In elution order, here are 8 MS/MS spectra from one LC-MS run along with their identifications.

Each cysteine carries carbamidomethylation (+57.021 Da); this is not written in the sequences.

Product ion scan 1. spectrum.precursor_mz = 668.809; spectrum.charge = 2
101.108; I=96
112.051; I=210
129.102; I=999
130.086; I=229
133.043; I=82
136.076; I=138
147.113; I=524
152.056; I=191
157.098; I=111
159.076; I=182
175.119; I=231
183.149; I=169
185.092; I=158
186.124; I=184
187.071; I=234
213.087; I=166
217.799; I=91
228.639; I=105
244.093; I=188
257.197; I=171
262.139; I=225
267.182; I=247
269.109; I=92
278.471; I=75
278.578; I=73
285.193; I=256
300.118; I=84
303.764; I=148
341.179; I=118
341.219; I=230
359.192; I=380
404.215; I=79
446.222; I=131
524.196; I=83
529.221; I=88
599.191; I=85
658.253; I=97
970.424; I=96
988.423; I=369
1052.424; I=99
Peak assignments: 147.113 (y1 +K); 262.139 (y2 +D); 524.196 (y4 +DM[Oxidation]); 1052.424 (y9); 186.124 (b2 +KG); 285.193 (b3 +V); 129.102 (y1-H2O); 130.086 (y1-NH3); 988.423 (y9-CH4SO); 267.182 (b3-H2O); 341.179 (b7-NH3²⁺); 101.108 (a1); 257.197 (a3)
Sequence: KGVPSTQDDM[Oxidation]DK - 90%
Modified residues: oxidation on M10
Calculated mass: 1335.5976 Da
Matched intensity: 48%
Source protein: LD30155p (lost, Q9VN21)

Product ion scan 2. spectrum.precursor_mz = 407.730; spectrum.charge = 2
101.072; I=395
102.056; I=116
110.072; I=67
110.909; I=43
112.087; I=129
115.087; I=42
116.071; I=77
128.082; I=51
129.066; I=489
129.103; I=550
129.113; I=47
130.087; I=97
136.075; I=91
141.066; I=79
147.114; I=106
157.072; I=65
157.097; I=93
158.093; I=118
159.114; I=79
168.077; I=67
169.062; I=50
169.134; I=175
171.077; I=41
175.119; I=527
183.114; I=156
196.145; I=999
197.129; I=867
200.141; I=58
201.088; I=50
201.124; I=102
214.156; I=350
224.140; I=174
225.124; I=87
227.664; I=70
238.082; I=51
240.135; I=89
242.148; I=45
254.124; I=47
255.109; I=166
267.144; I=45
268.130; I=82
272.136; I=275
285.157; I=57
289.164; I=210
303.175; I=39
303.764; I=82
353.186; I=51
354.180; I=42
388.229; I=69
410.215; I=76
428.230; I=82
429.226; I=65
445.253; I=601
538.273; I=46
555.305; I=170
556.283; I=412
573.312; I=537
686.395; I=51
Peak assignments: 175.119 (y1 +R); 289.164 (y2 +N); 388.229 (y3 +V); 445.253 (y4 +G); 573.312 (y5 +Q); 686.395 (y6 +I); 242.148 (b2 +QI); 158.093 (y1-NH3); 272.136 (y2-NH3); 428.230 (y4-NH3); 556.283 (y5-NH3); 224.140 (b2-H2O); 225.124 (b2-NH3); 353.186 (b3-NH3); 101.072 (a1); 214.156 (a2); 129.103 (int GV-CO); 157.097 (int GV); 285.157 (int QGV); 112.087 (imm R-NH3); 129.113 (imm R)
Sequence: QIQGVNR - 99%
Modified residues: none
Calculated mass: 813.4457 Da
Matched intensity: 49%
Source protein: Nascent polypeptide-associated complex subunit alpha (Nacalpha, Q94518)

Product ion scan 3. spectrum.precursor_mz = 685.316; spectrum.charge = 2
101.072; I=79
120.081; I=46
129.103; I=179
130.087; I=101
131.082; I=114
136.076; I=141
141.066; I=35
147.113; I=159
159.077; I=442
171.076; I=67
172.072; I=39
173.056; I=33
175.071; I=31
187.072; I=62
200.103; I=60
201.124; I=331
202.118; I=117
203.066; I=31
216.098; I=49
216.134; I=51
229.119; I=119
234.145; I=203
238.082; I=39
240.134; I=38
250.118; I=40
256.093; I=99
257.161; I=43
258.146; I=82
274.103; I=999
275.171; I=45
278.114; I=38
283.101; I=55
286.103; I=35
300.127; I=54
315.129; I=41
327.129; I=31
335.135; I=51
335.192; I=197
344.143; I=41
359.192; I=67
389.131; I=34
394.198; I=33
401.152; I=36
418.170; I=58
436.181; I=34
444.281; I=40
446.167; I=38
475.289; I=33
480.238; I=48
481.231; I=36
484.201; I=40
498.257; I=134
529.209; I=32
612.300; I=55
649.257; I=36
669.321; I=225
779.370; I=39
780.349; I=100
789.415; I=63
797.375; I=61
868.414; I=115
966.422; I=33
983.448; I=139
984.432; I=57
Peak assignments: 147.113 (y1 +K); 234.145 (y2 +S); 335.192 (y3 +T); 498.257 (y4 +Y); 612.300 (y5 +N); 669.321 (y6 +G); 797.375 (y7 +Q); 868.414 (y8 +A); 983.448 (y9 +D); 159.077 (b2 +TG); 274.103 (b3 +D); 129.103 (y1-H2O); 130.087 (y1-NH3); 216.134 (y2-H2O); 481.231 (y4-NH3); 779.370 (y7-H2O); 780.349 (y7-NH3); 966.422 (y9-NH3); 141.066 (b2-H2O); 256.093 (b3-H2O); 484.201 (b5-H2O); 131.082 (a2); 172.072 (int GN); 173.056 (int GD); 187.072 (int DA); 200.103 (int AQ); 201.124 (int DI-CO); 229.119 (int DI); 250.118 (int NY-CO); 278.114 (int NY); 315.129 (int DAQ); 335.135 (int GNY); 344.143 (int DID); 436.181 (int GNYT); 101.072 (imm Q); 136.076 (imm Y)
Sequence: TGDIDAQGNYTSK - 99%
Modified residues: none
Calculated mass: 1368.6157 Da
Matched intensity: 78%
Source protein: Acyl-coenzyme A oxidase (Acox3, B7Z028)

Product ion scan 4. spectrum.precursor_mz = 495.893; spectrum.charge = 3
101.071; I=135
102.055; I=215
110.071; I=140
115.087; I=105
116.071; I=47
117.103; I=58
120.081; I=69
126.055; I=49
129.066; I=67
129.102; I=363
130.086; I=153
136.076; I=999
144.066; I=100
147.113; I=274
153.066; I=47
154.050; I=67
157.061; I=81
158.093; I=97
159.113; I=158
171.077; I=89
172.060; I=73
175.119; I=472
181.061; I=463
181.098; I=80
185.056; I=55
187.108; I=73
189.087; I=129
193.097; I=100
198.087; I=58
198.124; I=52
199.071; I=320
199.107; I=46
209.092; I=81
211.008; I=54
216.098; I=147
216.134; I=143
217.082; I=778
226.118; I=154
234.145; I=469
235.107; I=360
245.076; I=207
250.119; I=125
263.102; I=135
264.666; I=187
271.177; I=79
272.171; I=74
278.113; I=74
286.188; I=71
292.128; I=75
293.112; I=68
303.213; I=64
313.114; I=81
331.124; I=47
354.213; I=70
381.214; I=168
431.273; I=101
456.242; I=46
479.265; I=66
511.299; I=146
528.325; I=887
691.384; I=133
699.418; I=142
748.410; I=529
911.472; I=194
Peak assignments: 175.119 (y1 +R); 303.213 (y2 +K); 431.273 (y3 +Q); 528.325 (y4 +P); 264.666 (y4²⁺); 691.384 (y5 +Y); 748.410 (y6 +G); 911.472 (y7 +Y); 456.242 (y7²⁺); 245.076 (b2 +DE); 158.093 (y1-NH3); 286.188 (y2-NH3); 511.299 (y4-NH3); 217.082 (a2); 198.087 (int TN-H2O); 198.124 (int PQ-CO); 216.098 (int TN); 226.118 (int PQ); 250.119 (int NY-CO); 278.113 (int NY); 313.114 (int DTN-H2O); 331.124 (int DTN); 354.213 (int PQK); 101.071 (imm Q); 102.055 (imm E); 136.076 (imm Y)
Sequence: DEDTNYGYPQKR - 99%
Modified residues: none
Calculated mass: 1484.6532 Da
Matched intensity: 54%
Source protein: Small ribosomal subunit protein RACK1 (Rack1, O18640)

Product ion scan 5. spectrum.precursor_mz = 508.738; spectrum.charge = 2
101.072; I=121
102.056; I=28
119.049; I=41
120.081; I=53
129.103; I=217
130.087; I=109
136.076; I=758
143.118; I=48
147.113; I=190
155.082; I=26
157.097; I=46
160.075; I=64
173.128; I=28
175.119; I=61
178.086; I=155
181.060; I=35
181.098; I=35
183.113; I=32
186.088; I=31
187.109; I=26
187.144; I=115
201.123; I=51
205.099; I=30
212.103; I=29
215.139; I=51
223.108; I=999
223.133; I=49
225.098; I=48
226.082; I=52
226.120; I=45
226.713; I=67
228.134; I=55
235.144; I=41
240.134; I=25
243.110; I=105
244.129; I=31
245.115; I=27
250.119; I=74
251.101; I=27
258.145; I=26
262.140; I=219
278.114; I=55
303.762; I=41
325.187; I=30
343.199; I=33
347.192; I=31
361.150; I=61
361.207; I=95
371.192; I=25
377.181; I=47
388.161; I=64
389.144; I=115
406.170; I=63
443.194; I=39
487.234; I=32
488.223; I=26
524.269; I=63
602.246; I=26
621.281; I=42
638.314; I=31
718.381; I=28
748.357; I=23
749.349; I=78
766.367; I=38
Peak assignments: 147.113 (y1 +K); 262.140 (y2 +D); 361.207 (y3 +V); 524.269 (y4 +Y); 638.314 (y5 +N); 766.367 (y6 +Q); 251.101 (b2 +SY); 129.103 (y1-H2O); 130.087 (y1-NH3); 244.129 (y2-H2O); 245.115 (y2-NH3); 343.199 (y3-H2O); 621.281 (y5-NH3); 748.357 (y6-H2O); 749.349 (y6-NH3); 361.150 (b3-H2O); 223.108 (a2); 243.110 (int QN); 250.119 (int NY-CO); 278.114 (int NY); 377.181 (int NYV); 406.170 (int YQN); 101.072 (imm Q); 136.076 (imm Y)
Sequence: SYQNYVDK - 99%
Modified residues: none
Calculated mass: 1015.4611 Da
Matched intensity: 65%
Source protein: Protein ROP (Rop, Q07327)

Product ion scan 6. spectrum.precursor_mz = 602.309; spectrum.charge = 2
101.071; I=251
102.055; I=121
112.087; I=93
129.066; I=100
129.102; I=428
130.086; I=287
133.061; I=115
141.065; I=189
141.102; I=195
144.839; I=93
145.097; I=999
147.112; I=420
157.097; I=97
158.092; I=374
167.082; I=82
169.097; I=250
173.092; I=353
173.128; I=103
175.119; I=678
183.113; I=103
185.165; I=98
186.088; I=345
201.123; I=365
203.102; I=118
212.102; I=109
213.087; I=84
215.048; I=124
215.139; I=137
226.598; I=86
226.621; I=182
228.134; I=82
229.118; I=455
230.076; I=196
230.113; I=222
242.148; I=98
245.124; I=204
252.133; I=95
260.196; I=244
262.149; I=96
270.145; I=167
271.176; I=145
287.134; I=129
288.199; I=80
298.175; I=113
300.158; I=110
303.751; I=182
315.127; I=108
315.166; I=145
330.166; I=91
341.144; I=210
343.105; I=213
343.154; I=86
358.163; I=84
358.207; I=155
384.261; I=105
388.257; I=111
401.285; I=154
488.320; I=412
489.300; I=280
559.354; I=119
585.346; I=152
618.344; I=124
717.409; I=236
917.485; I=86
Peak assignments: 147.112 (y1 +K); 260.196 (y2 +L); 388.257 (y3 +Q); 489.300 (y4 +T); 618.344 (y5 +E); 717.409 (y6 +V); 917.485 (y8 +AE); 173.092 (b2 +TA); 287.134 (b3 +N); 129.102 (y1-H2O); 130.086 (y1-NH3); 341.144 (b4-NH3); 145.097 (a2); 315.127 (int NAE); 330.166 (int VET); 358.163 (int EVE); 101.071 (imm Q); 102.055 (imm E)
Sequence: TANAEVETQLK - 90%
Modified residues: none
Calculated mass: 1202.6143 Da
Matched intensity: 37%
Source protein: Protein purity of essence (poe, Q9VLT5)

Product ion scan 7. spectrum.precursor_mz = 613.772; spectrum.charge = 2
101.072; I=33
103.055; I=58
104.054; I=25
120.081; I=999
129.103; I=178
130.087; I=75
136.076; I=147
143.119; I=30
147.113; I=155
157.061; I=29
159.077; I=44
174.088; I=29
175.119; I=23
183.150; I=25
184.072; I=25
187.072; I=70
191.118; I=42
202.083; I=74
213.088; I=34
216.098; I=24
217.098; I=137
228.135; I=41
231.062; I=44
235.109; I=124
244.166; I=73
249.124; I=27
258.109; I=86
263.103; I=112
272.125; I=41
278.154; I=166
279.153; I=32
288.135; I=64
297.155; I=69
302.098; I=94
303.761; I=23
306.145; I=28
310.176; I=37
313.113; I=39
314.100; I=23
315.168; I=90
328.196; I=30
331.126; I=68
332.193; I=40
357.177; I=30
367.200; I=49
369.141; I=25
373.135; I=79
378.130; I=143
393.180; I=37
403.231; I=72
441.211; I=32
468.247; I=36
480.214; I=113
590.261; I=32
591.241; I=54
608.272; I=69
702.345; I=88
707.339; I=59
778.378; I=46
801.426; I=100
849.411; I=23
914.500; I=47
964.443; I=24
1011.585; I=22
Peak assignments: 147.113 (y1 +K); 278.154 (y2 +M); 393.180 (y3 +D); 480.214 (y4 +S); 608.272 (y5 +Q); 707.339 (y6 +V); 778.378 (y7 +A); 849.411 (y8 +A); 964.443 (y9 +D); 263.103 (b2 +FD); 378.130 (b3 +D); 129.103 (y1-H2O); 130.087 (y1-NH3); 590.261 (y5-H2O); 591.241 (y5-NH3); 235.109 (a2); 159.077 (int DA-CO); 187.072 (int DA); 216.098 (int QS); 228.135 (int VQ); 231.062 (int DD); 258.109 (int DAA); 297.155 (int VQS-H2O); 302.098 (int DDA); 313.113 (int QSD-H2O); 315.168 (int VQS); 331.126 (int QSD); 357.177 (int DAAV); 373.135 (int DDAA); 101.072 (imm Q); 104.054 (imm M); 120.081 (imm F)
Sequence: FDDAAVQSDMK - 99%
Modified residues: none
Calculated mass: 1225.5285 Da
Matched intensity: 68%
Source protein: Heat shock 70 kDa protein cognate 4 (Hsc70-4, P11147)

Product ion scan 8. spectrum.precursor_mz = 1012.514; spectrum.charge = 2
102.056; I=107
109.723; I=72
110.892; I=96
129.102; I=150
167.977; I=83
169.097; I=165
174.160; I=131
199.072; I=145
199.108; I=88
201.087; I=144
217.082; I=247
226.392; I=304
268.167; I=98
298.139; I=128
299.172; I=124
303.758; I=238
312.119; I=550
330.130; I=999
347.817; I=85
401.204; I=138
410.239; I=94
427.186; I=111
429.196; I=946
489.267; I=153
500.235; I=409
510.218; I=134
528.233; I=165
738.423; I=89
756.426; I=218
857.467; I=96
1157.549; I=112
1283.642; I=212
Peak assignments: 489.267 (y5); 756.426 (y8 +PAV); 857.467 (y9 +T); 1283.642 (y13); 201.087 (b2 +[Acetyl]-AS); 330.130 (b3 +E); 429.196 (b4 +V); 500.235 (b5 +A); 129.102 (y1-H2O); 401.204 (y4-NH3); 738.423 (y8-H2O); 312.119 (b3-H2O); 169.097 (int PA); 199.072 (int SE-H2O); 199.108 (int TP); 217.082 (int SE); 268.167 (int PAV); 298.139 (int PAE); 299.172 (int VAQ); 410.239 (int AQIP); 528.233 (int PAEET); 102.056 (imm E)
Sequence: [Acetyl]-ASEVAQIPAEETPAVAAAEK - 90%
Modified residues: acetylation on the N-terminus
Calculated mass: 2023.0110 Da
Matched intensity: 80%
Source protein: Failed axon connections (fax, Q95RI5)

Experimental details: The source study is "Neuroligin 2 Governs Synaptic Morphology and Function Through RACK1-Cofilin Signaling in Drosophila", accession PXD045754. The sample analysed here came from Drosophila melanogaster. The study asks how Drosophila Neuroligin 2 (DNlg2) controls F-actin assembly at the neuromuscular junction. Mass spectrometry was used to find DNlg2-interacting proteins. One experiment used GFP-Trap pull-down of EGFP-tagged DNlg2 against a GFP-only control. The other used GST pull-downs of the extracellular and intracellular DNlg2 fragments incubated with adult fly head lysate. Pull-down of protein complexes from Drosophila adult head lysates with GFP-Trap agarose or GST antibody plus Protein A/G agarose; trypsin digestion; LC-MS/MS on Q Exactive; searched against UniProt Drosophila proteins. The sample: extract: affinity pull-down. Digested with trypsin. Data were collected with HCD fragmentation on Q Exactive.